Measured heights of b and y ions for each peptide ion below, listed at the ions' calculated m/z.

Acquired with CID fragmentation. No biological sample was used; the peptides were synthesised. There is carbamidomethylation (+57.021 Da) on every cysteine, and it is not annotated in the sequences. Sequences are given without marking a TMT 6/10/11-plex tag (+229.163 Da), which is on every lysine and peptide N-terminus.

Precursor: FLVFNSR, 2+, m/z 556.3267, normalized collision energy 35
175.1190 / 12 <y1>
262.1510 / 11 <y2>
376.1939 / 12 <y3>
377.2386 / 65 <b1>
490.3227 / 57 <b2>
523.2623 / 26 <y4>
589.3911 / 100 <b3>
622.3307 / 39 <y5>
735.4148 / 85 <y6>
736.4595 / 81 <b4>
850.5024 / 47 <b5>
937.5345 / 22 <b6>

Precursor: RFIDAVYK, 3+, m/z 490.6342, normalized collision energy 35
193.6393 / 1 <b1²⁺>
267.1735 / 2 <b2²⁺>
270.1732 / 1 <y2²⁺>
323.7155 / 2 <b3²⁺>
376.2757 / 10 <y1>
381.2290 / 100 <b4²⁺>
386.2713 / 1 <b1>
412.7394 / 3 <y5²⁺>
416.7476 / 9 <b5²⁺>
466.2818 / 12 <b6²⁺>
469.2814 / 3 <y6²⁺>
533.3397 / 2 <b2>
539.3391 / 23 <y2>
547.8134 / 3 <b7²⁺>
638.4075 / 5 <y3>
646.4238 / 2 <b3>
709.4446 / 31 <y4>
761.4507 / 2 <b4>
824.4716 / 2 <y5>
832.4879 / 2 <b5>
931.5563 / 2 <b6>

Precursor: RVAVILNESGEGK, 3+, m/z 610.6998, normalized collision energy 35
193.6393 / 1 <b1²⁺>
278.6920 / 1 <b3²⁺>
328.2263 / 4 <b4²⁺>
353.7003 / 2 <y5²⁺>
376.2757 / 14 <y1>
384.7683 / 14 <b5²⁺>
386.2713 / 2 <b1>
433.2972 / 61 <y2>
441.3103 / 23 <b6²⁺>
475.2430 / 1 <y7²⁺>
498.3318 / 50 <b7²⁺>
531.7851 / 3 <y8²⁺>
556.3768 / 17 <b3>
562.3398 / 100 <y3>
606.3691 / 2 <b9²⁺>
619.3613 / 45 <y4>
634.8798 / 27 <b10²⁺>
655.4453 / 7 <b4>
699.4011 / 66 <b11²⁺>
706.3933 / 57 <y5>
727.9119 / 9 <b12²⁺>
768.5293 / 14 <b5>
835.4359 / 10 <y6>
881.6134 / 13 <b6>
949.4788 / 10 <y7>
995.6563 / 6 <b7>
1062.5629 / 3 <y8>
1124.6989 / 6 <b8>

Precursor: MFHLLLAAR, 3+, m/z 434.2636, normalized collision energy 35
175.1190 / 7 <y1>
246.1561 / 4 <y2>
317.1932 / 25 <y3>
323.1726 / 100 <b3²⁺>
328.7263 / 4 <y6²⁺>
361.2107 / 1 <b1>
379.7147 / 88 <b4²⁺>
397.2558 / 3 <y7²⁺>
430.2773 / 36 <y4>
508.2791 / 25 <b2>
543.3613 / 95 <y5>
563.8359 / 2 <b8²⁺>
645.3380 / 54 <b3>
656.4454 / 24 <y6>
758.4221 / 3 <b4>

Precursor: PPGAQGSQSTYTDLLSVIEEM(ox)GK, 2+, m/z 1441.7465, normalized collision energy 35
433.2972 / 4 <y2>
481.2972 / 1 <b3>
552.3343 / 11 <b4>
580.3326 / 9 <y3>
680.3929 / 15 <b5>
709.3752 / 16 <y4>
737.4144 / 8 <b6>
739.9023 / 1 <y11²⁺>
790.4261 / 3 <y12²⁺>
824.4464 / 12 <b7>
838.4178 / 16 <y5>
871.9578 / 1 <y13²⁺>
922.4817 / 3 <y14²⁺>
951.5018 / 15 <y6>
952.5049 / 31 <b8>
965.9977 / 9 <y15²⁺>
1030.0270 / 11 <y16²⁺>
1039.5370 / 15 <b9>
1050.5703 / 9 <y7>
1073.5430 / 46 <y17²⁺>
1102.0537 / 7 <y18²⁺>
1137.6023 / 31 <y8>
1140.5847 / 31 <b10>
1166.0830 / 14 <y19²⁺>
1201.6016 / 8 <y20²⁺>
1230.1123 / 15 <y21²⁺>
1250.6864 / 22 <y9>
1278.6387 / 12 <y22²⁺>
1303.6479 / 24 <b11>
1363.7704 / 53 <y10>
1404.6957 / 28 <b12>
1478.7974 / 8 <y11>
1519.7227 / 100 <b13>
1579.8451 / 16 <y12>
1632.8066 / 23 <b14>
1742.9083 / 7 <y13>
1745.8907 / 36 <b15>
1832.9227 / 16 <b16>
1843.9561 / 12 <y14>
1930.9880 / 14 <y15>
1931.9912 / 16 <b17>

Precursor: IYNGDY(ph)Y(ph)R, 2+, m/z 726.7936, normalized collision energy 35
343.2543 / 17 <b1>
506.3176 / 13 <b2>
620.3605 / 14 <b3>
661.1783 / 27 <y3>
677.3820 / 100 <b4>
776.2052 / 3 <y4>
792.4089 / 32 <b5>
833.2267 / 14 <y5>
947.2696 / 10 <y6>
1035.4386 / 4 <b6>
1110.3329 / 22 <y7>
1278.4683 / 4 <b7>

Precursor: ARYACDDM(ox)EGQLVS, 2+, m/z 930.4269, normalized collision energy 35
457.3084 / 2 <b2>
541.2504 / 10 <b7²⁺>
614.7681 / 1 <b8²⁺>
620.3718 / 1 <b3>
679.2894 / 11 <b9²⁺>
691.4089 / 3 <b4>
707.8000 / 3 <b10²⁺>
771.8293 / 44 <b11²⁺>
779.3604 / 4 <y7>
780.3268 / 2 <y13²⁺>
828.3714 / 91 <b12²⁺>
851.4395 / 1 <b5>
877.9056 / 100 <b13²⁺>
894.3873 / 2 <y8>
966.4665 / 25 <b6>
1081.4934 / 33 <b7>
1228.5288 / 2 <b8>
1357.5714 / 3 <b9>
1414.5929 / 2 <b10>
1542.6515 / 3 <b11>
1655.7355 / 1 <b12>

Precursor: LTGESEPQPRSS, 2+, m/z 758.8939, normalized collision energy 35
343.2543 / 20 <b1>
400.6985 / 4 <y7²⁺>
444.3019 / 11 <b2>
446.2358 / 7 <y4>
501.3234 / 11 <b3>
537.2465 / 2 <y10²⁺>
574.2944 / 4 <y5>
587.7704 / 4 <y11²⁺>
630.3660 / 46 <b4>
662.8566 / 31 <b10²⁺>
671.3471 / 100 <y6>
706.3726 / 19 <b11²⁺>
717.3980 / 91 <b5>
800.3897 / 91 <y7>
846.4406 / 91 <b6>
887.4218 / 19 <y8>
943.4934 / 19 <b7>
1016.4644 / 6 <y9>
1071.5520 / 22 <b8>
1073.4858 / 19 <y10>
1174.5334 / 44 <y11>

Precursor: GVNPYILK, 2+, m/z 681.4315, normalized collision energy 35
287.1917 / 21 <b1>
376.2757 / 48 <y1>
386.2601 / 36 <b2>
431.7836 / 1 <y5²⁺>
488.8051 / 3 <y6²⁺>
489.3598 / 56 <y2>
500.3030 / 90 <b3>
597.3558 / 7 <b4>
602.4438 / 31 <y3>
760.4191 / 25 <b5>
765.5072 / 11 <y4>
862.5599 / 100 <y5>
873.5032 / 41 <b6>
976.6029 / 43 <y6>
986.5872 / 31 <b7>
1075.6713 / 7 <y7>

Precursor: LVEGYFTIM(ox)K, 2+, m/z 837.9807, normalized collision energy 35
343.2543 / 67 <b1>
376.2757 / 41 <y1>
442.3227 / 55 <b2>
442.7593 / 10 <y5²⁺>
523.3112 / 23 <y2>
524.2910 / 6 <y6²⁺>
552.8017 / 2 <y7²⁺>
571.3653 / 100 <b3>
617.3230 / 2 <y8²⁺>
628.3867 / 31 <b4>
636.3952 / 23 <y3>
737.4429 / 28 <y4>
791.4501 / 61 <b5>
884.5113 / 30 <y5>
938.5185 / 42 <b6>
1039.5662 / 41 <b7>
1047.5746 / 12 <y6>
1104.5961 / 60 <y7>
1152.6503 / 32 <b8>
1233.6387 / 39 <y8>
1299.6857 / 17 <b9>
1332.7070 / 36 <y9>

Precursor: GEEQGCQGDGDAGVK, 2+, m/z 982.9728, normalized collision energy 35
287.1917 / 2 <b1>
376.2757 / 26 <y1>
416.2343 / 7 <b2>
445.7427 / 6 <y7²⁺>
474.2534 / 7 <y8²⁺>
475.3441 / 7 <y2>
532.3656 / 14 <y3>
545.2769 / 12 <b3>
603.4027 / 100 <y4>
673.3354 / 15 <b4>
710.8380 / 1 <y12²⁺>
718.4297 / 4 <y5>
730.3569 / 8 <b5>
775.4511 / 92 <y6>
890.3876 / 19 <b6>
947.4995 / 29 <y8>
1018.4461 / 12 <b7>
1075.5581 / 6 <y9>
1190.4945 / 100 <b9>
1235.5887 / 2 <y10>
1247.5160 / 5 <b10>
1292.6102 / 16 <y11>
1362.5430 / 86 <b11>
1420.6688 / 7 <y12>
1433.5801 / 8 <b12>
1490.6016 / 20 <b13>
1549.7114 / 1 <y13>
1589.6699 / 17 <b14>
1678.7540 / 1 <y14>

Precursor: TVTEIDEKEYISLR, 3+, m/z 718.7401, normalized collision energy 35
288.2030 / 1 <y2>
331.2179 / 5 <b1>
375.2350 / 4 <y3>
430.2863 / 8 <b2>
488.3191 / 4 <y4>
531.3340 / 5 <b3>
569.3451 / 36 <y7²⁺>
633.8664 / 100 <y8²⁺>
651.3824 / 19 <y5>
660.3766 / 24 <b4>
687.8976 / 21 <b8²⁺>
691.3799 / 13 <y9²⁺>
747.9219 / 25 <y10²⁺>
752.4189 / 41 <b9²⁺>
773.4606 / 8 <b5>
780.4250 / 8 <y6>
812.4432 / 7 <y11²⁺>
833.9506 / 40 <b10²⁺>
862.9670 / 20 <y12²⁺>
888.4876 / 76 <b6>
890.4927 / 28 <b11²⁺>
912.5012 / 23 <y13²⁺>
934.0087 / 28 <b12²⁺>
990.5507 / 36 <b13²⁺>
1017.5302 / 12 <b7>

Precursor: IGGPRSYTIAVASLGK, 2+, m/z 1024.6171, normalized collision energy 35
343.2543 / 14 <b1>
376.2757 / 58 <y1>
400.2757 / 11 <b2>
433.2972 / 79 <y2>
457.2972 / 13 <b3>
531.3007 / 6 <b8²⁺>
544.8475 / 6 <y9²⁺>
546.3813 / 42 <y3>
554.3500 / 3 <b4>
587.8427 / 14 <b9²⁺>
623.3613 / 23 <b10²⁺>
626.3792 / 3 <y10²⁺>
633.4133 / 83 <y4>
669.8951 / 4 <y11²⁺>
672.8955 / 25 <b11²⁺>
704.4504 / 100 <y5>
708.4141 / 37 <b12²⁺>
710.4510 / 17 <b5>
747.9457 / 3 <y12²⁺>
751.9301 / 41 <b13²⁺>
796.4721 / 20 <y13²⁺>
797.4831 / 13 <b6>
803.5188 / 45 <y6>
808.4721 / 7 <b14²⁺>
824.9828 / 11 <y14²⁺>
836.9828 / 28 <b15²⁺>
853.4935 / 38 <y15²⁺>
874.5559 / 82 <y7>
960.5464 / 30 <b7>
987.6400 / 44 <y8>
1061.5941 / 17 <b8>
1088.6876 / 27 <y9>
1174.6782 / 37 <b9>
1245.7153 / 39 <b10>
1251.7510 / 27 <y10>
1338.7831 / 34 <y11>
1344.7837 / 65 <b11>
1415.8208 / 66 <b12>
1494.8842 / 1 <y12>
1502.8528 / 35 <b13>
1591.9369 / 6 <y13>
1615.9369 / 52 <b14>
1648.9584 / 6 <y14>
1672.9584 / 45 <b15>
1705.9799 / 21 <y15>